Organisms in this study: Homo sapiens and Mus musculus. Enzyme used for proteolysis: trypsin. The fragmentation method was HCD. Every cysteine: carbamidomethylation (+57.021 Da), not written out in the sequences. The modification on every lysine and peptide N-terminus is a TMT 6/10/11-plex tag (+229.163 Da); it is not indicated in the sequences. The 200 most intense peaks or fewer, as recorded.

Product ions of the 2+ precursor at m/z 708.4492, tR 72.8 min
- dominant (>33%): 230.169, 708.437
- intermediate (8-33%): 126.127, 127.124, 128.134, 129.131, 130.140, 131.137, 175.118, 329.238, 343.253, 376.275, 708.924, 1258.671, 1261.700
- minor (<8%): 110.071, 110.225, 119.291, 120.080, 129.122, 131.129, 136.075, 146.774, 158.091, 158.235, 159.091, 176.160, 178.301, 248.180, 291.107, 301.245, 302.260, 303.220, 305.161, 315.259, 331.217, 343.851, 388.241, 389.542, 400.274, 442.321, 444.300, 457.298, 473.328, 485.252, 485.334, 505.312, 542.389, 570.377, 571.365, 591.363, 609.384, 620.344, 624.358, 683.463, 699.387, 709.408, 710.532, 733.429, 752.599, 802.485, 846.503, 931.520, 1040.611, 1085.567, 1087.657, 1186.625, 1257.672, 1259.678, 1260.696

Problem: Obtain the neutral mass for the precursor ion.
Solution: The calculation (m/z − 1.00728) × 2 returns 1414.884 Da.

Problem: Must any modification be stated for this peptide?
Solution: No, nothing to report.

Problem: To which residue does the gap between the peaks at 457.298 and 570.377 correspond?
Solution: The residue matching the gap of 113.079 is leucine or isoleucine (L/I), residue mass 113.084.

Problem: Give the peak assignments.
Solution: y1 +K 376.275; y3 +ED 620.344; y4 +I 733.429; y5 +L 846.503; y7 +QL 1087.657; b1 +V 329.238; b2 +Q 457.298; b3 +L 570.377; b4 +L 683.463; b7 +IED 1040.611; a1 301.245; a3 542.389; whole tag 230.169; reporter ion 126.127; reporter ion 127.124; reporter ion 128.134; reporter ion 129.131; reporter ion 130.140; reporter ion 131.137

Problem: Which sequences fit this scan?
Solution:
#1 VQLLIEDK (98%)

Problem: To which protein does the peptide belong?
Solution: Cell adhesion molecule DSCAML1 (DSCAML1, Q8TD84, Homo sapiens), residues 1662 to 1669; the same sequence is also encoded elsewhere (other genes: 1).

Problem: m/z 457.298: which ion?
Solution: The ion b2 gives the peak at m/z 457.298; it corresponds to the first 2 residues (VQ), charge 1+.

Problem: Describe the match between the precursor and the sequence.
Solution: The calculated value is m/z 708.4473, and the resulting error is +2.6 ppm.

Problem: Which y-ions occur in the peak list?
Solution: y1, y3, y4, y5 and y7.